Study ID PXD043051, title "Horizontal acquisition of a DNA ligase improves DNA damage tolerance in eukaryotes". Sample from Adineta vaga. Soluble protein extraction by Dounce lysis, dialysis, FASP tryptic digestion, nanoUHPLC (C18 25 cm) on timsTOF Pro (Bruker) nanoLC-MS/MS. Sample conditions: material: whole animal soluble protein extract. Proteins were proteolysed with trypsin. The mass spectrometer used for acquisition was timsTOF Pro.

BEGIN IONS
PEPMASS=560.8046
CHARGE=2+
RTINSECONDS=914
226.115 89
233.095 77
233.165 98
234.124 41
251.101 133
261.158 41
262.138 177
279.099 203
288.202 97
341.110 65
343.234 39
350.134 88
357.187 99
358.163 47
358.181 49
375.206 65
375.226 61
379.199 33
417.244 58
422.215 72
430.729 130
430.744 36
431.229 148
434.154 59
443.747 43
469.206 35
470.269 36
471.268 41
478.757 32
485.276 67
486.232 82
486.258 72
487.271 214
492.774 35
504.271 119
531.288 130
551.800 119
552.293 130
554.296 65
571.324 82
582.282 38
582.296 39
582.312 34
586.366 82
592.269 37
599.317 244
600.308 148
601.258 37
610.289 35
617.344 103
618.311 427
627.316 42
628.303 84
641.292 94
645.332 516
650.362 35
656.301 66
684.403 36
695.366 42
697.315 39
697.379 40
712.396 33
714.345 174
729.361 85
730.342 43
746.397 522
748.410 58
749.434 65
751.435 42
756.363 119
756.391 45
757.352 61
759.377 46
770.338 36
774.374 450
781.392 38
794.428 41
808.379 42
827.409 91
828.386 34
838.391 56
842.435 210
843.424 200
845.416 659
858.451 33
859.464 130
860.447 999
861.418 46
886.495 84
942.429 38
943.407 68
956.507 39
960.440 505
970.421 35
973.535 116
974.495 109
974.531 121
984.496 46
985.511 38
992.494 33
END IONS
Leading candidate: FLNKNEIDK - 99%
Mods: none; Chemical formula: C50H81N13O16; Monoisotopic mass: 1119.5924 Da; Mass error: +2.0 ppm; Share of listed intensity explained: 44%; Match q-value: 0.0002; Precursor neutral mass: 1119.595 Da; Residues the ladder does not order: none
Identified fragments: 860.45 is y7+, 746.40 is b6+, 618.31 is y5+, 487.27 is y8++, 842.44 is b7-NH3+, 843.42 is y7-NH3+, 262.14 is y2+, 600.31 is b5-NH3+, 859.46 is b7+, 552.29 is precursor-NH3++, 430.73 is y7++, 974.53 is y8+ M+1, 551.80 is precursor-H2O++, 504.27 is y4+, 973.54 is y8+, 974.50 is b8+, 617.34 is b5+, 357.19 is b3-H2O+, 233.17 is a2+, 729.36 is b6-NH3+, 486.23 is int. NKNE, 486.26 is y4-H2O+, 422.22 is y7-NH3++, 485.28 is int. KNEI, 375.21 is b3+, 375.23 is y3+, 358.18 is b3-NH3+, 358.16 is int. EID, 261.16 is b2+, 956.51 is y8-NH3+, 478.76 is y8-NH3++